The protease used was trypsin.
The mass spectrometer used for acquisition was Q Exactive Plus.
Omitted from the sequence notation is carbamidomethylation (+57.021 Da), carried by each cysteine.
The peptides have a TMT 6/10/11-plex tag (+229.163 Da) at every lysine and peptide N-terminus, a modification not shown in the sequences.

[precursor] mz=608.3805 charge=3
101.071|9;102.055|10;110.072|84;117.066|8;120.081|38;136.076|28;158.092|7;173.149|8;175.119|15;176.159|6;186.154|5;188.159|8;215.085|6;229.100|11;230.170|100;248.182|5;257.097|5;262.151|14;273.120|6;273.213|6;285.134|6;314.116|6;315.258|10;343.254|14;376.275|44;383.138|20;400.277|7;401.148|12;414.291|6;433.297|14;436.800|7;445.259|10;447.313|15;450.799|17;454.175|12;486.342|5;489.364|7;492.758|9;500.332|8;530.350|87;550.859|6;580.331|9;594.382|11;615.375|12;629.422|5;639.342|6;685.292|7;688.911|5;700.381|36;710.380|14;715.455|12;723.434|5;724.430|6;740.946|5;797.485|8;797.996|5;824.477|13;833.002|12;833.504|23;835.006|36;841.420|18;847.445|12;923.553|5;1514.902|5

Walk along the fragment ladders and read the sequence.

The precursor has m/z 608.3805 and charge 3+, which gives a neutral mass of 1822.120 Da.

y ions, from the C-terminus, starting at water plus a proton (19.018):
y1 376.275: +357.257 = K(+229.16)
y2 447.313: +71.038 = A
y3 594.382: +147.069 = F
y4 723.434: +129.052 = E
y5 824.477: +101.043 = T
y6 923.553: +99.076 = V
Going from the last y ion to the whole peptide (MH+): 899.57 = a stretch that the mass alone does not identify

Here is the b series, read from the N-terminus and starting from a proton (1.007):
b1 343.254: +342.247 = L/I with the terminal +229.16
b2 414.291: +71.037 = A

The complement of y 923.553 lies 486.29 from b 414.291: a gap that could be E + K(+229.16)

Partial sequence: LA<486.29>VTEFAK. I and L are not distinguished.

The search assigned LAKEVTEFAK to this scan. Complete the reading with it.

486.29 = K[+229.1629]E (calculated 486.300)
Total: 1822.117 Da calculated, 1822.120 Da from the precursor.

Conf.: 99%
Ion assignments:
  102.055 imm(E)
  120.081 imm(F)
  230.170 tag ion
  315.258 a1
  343.254 b1
  376.275 y1
  414.291 b2
  447.313 y2
  450.799 b4++
  500.332 b5++
  550.859 b6++
  594.382 y3
  615.375 b7++
  688.911 b8++
  723.434 y4
  724.430 b9++
  740.946 y9++
  824.477 y5
  923.553 y6
Probable co-eluting peptide: GLGQDFHMATLYSR, charge 3, m/z 608.98; its peaks: y1 175.119, y2 262.151, b2 400.277, y5 639.342, b5 700.381, y6 710.380, y7 841.420, b6 847.445